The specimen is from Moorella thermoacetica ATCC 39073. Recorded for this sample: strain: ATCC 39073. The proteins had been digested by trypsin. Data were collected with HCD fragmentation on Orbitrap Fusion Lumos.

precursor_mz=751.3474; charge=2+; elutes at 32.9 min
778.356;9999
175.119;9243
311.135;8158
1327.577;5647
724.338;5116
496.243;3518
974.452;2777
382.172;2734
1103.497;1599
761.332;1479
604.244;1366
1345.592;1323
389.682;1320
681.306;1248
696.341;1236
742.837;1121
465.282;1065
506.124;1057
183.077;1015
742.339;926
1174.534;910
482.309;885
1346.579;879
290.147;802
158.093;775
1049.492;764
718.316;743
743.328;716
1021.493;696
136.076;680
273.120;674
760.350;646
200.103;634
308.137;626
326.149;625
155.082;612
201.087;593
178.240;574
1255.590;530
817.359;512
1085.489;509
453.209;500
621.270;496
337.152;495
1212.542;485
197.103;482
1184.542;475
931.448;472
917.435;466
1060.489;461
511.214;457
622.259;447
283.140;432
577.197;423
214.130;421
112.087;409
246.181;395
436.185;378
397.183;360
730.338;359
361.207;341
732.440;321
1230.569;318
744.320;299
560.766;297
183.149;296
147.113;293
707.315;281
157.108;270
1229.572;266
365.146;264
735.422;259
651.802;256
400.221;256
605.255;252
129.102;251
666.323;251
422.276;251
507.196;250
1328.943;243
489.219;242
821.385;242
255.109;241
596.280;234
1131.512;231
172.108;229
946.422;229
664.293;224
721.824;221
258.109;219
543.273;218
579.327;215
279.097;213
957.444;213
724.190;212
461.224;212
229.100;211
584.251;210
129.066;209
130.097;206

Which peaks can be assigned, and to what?
175.119 -> y1 +R; 290.147 -> y2 +D; 453.209 -> y3 +Y; 584.251 -> y4 +M; 681.306 -> y5 +P; 778.356 -> y6 +P; 389.682 -> y6^2+; 496.243 -> y8^2+ +GR; 560.766 -> y9^2+ +E; 596.280 -> y10^2+ +A; 183.077 -> b2 +(pyro)-QA; 311.135 -> b3 +Q; 382.172 -> b4 +A; 511.214 -> b5 +E; 724.338 -> b7 +GR; 821.385 -> b8 +P; 1049.492 -> b10 +PM; 1212.542 -> b11 +Y; 1327.577 -> b12 +D; 664.293 -> b12^2+; 157.108 -> y1-18; 158.093 -> y1-17; 273.120 -> y2-17; 436.185 -> y3-17; 760.350 -> y6-18; 761.332 -> y6-17; 917.435 -> y7-17; 974.452 -> y8-17; 1103.497 -> y9-17; 1174.534 -> y10-17; 651.802 -> y11-17^2+; 365.146 -> b4-17; 707.315 -> b7-17; 155.082 -> a2; 283.140 -> a3; 696.341 -> a7; 1021.493 -> a10; 742.339 -> prec-18^2+; 742.837 -> prec-17^2+; 172.108 -> internal AQ-28; 200.103 -> internal AQ; 201.087 -> internal AE; 214.130 -> internal GR; 229.100 -> internal PM; 258.109 -> internal AEG; 279.097 -> internal YD; 489.219 -> internal PPMY; 604.244 -> internal PPMYD; 112.087 -> Imm-R-17; 136.076 -> Imm-Y

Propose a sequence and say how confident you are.
(pyro)-QAQAEGRPPMYDR
Probability: 0.99

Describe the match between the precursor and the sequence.
m/z calculated: 751.3463. Resulting error: +1.5 ppm.

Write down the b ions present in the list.
b2, b3, b4, b5, b7, b8, b10, b11 and b12.

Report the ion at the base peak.
The ion observed at m/z 778.356 is y6. It represents the last 6 residues (PPMYDR), charge 1+.

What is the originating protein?
Glutamate--tRNA ligase (gltX, Q2RJE3), residues 120 to 132; number of other genes with the same peptide: 1.